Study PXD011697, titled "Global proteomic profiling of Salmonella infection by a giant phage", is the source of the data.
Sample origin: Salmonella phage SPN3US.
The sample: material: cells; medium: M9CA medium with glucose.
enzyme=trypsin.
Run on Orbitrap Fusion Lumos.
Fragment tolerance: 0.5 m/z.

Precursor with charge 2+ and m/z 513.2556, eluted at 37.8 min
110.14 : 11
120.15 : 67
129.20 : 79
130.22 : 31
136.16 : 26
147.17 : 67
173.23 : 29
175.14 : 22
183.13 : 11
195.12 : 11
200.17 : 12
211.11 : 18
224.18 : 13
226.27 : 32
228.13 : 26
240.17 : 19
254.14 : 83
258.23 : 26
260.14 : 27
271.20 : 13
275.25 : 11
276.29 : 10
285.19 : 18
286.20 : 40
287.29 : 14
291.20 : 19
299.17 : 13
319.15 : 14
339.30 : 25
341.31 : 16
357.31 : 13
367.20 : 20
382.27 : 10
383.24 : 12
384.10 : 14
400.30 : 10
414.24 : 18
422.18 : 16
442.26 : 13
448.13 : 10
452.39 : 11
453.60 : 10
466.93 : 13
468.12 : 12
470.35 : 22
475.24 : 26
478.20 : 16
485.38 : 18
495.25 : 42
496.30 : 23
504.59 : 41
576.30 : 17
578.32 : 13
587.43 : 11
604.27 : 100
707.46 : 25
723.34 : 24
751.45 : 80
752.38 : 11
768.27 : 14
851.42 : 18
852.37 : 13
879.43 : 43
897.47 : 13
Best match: [Delta:H(2)C(2)]-RYEEFQK
Estimated confidence: 70%
Peak assignments: 147.17 -> y1 | 275.25 -> y2 | 183.13 -> b1 | 475.24 -> b3 | 604.27 -> b4 | 751.45 -> b5 | 879.43 -> b6 | 129.20 -> y1-H2O | 422.18 -> y3 or y6++ | 504.59 -> precursor-H2O++ | 120.15 -> imm. F | 136.16 -> imm. Y | 752.38 -> b5 iso1